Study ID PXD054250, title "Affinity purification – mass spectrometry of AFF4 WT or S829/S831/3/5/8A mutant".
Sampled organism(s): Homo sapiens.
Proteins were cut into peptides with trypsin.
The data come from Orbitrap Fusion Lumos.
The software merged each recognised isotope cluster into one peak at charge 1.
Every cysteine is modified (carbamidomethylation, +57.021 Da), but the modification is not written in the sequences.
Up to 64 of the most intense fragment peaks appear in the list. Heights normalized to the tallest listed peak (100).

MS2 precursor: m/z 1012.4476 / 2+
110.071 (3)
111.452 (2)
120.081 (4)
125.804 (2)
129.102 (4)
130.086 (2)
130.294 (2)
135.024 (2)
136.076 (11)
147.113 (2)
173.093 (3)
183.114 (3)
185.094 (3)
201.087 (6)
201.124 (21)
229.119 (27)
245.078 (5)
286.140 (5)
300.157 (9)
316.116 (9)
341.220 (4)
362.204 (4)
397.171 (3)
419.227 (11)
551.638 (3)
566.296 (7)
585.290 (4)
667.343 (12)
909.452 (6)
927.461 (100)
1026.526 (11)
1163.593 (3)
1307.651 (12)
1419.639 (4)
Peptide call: PGFMCQGGDFTRHNGTGGK
Estimated probability: 60%
Observed mass: 2022.881 Da
Peaks accounted for: {"immonium H": 110.071, "immonium F": 120.081, "y1-H2O": 129.102, "y1-NH3": 130.086, "y1": 147.113, "y4": 362.204, "y5": 419.227, "y9-H2O": 909.452, "y9": 927.461}